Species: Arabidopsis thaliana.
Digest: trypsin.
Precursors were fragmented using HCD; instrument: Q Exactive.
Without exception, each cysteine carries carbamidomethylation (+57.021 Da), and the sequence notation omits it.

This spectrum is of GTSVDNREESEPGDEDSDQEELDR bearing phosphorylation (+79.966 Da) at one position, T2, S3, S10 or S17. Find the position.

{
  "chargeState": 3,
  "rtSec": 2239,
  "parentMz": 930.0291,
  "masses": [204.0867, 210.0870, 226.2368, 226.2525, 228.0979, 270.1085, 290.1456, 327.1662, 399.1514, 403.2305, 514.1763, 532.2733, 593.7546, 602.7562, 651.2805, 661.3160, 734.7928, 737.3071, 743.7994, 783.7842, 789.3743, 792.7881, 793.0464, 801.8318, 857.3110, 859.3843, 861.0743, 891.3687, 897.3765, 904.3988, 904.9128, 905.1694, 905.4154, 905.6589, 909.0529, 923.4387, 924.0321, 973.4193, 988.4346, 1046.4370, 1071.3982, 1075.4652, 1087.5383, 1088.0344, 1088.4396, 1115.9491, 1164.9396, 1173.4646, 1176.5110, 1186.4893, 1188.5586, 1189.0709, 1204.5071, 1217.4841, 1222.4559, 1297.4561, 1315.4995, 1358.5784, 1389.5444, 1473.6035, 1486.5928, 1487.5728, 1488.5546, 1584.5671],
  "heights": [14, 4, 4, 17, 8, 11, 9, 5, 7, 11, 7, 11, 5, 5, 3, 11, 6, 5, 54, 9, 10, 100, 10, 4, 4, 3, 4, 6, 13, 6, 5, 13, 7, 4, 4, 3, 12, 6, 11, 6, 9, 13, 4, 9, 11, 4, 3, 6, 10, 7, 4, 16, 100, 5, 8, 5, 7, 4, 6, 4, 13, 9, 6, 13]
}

Placement on S17 fits y13(2+) at 792.7881, b11 at 1204.5071 and y13 at 1584.5671; placement on S10 does not. Agreement with y13(2+) at 792.7881, b11 at 1204.5071 and y13 at 1584.5671 is found for S17 but not for S3. Agreement with y13(2+) at 792.7881, b11 at 1204.5071 and y13 at 1584.5671 is found for S17 but not for T2. So it is S17: GTSVDNREESEPGDEDS(ph)DQEELDR.

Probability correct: 0.99
Assigned peaks: 290.1456 y2 | 403.2305 y3 | 532.2733 y4 | 661.3160 y5 | 789.3743 y6 | 904.3988 y7 | 1071.3982 y8 | 1584.5671 y13 | 792.7881 y13(2+) | 857.3110 y14(2+) | 1164.9396 y19(2+) | 1222.4559 y20(2+) | 1315.4995 y22(2+) | 859.3843 b8 | 988.4346 b9 | 1075.4652 b10 | 1204.5071 b11 | 602.7562 b11(2+) | 651.2805 b12(2+) | 1358.5784 b13 | 1473.6035 b14 | 737.3071 b14(2+) | 801.8318 b15(2+) | 973.4193 y8-H3PO4 | 1088.4396 y9-H3PO4 | 1217.4841 y10-H3PO4 | 1297.4561 y10-H2O | 1389.5444 y12-H3PO4 | 1486.5928 y13-H3PO4 | 743.7994 y13-H3PO4(2+) | 783.7842 y13-H2O(2+) | 1115.9491 y19-H3PO4(2+) | 1173.4646 y20-H3PO4(2+) | 228.0979 b3-H2O | 327.1662 b4-H2O | 1186.4893 b11-H2O | 593.7546 b11-H2O(2+) | 1176.5110 a11 | 897.3765 prec-H3PO4(3+) | 924.0321 prec-H2O(3+) | 270.1085 int. PGD | 399.1514 int. EPGD | 514.1763 int. PGDED